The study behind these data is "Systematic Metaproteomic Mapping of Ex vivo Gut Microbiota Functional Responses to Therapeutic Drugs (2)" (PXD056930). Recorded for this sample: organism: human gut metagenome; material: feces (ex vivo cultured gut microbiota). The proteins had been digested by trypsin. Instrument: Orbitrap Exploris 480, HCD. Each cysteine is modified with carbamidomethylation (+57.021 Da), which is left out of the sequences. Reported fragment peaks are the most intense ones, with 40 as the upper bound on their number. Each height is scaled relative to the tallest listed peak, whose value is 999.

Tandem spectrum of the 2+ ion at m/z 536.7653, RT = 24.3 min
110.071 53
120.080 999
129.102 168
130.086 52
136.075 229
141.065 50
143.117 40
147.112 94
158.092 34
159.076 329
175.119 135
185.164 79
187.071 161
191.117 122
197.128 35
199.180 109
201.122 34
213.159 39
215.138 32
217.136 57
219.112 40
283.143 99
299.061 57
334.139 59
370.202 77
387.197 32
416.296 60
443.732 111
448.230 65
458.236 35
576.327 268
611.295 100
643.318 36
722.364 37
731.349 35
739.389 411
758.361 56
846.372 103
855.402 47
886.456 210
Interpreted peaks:
147.112  y1
416.296  y3
576.327  y4
739.389  y5
370.202  y5++
886.456  y6
443.732  y6++
187.071  b2
334.139  b3
129.102  y1-H2O
130.086  y1-NH3
722.364  y5-NH3
159.076  a2
191.117  int AF-CO
219.112  int AF
120.080  Imm-F
136.075  Imm-Y
Peptide: DAFYCLRK
Probability: 99%
Alternatives: none found
PTMs: only the fixed ones
Error: -1.0 ppm
Cleavages seen: 5 of 7
Observed mass: 1071.516 Da
Residues the ladder does not order: D1-A2, L6-R7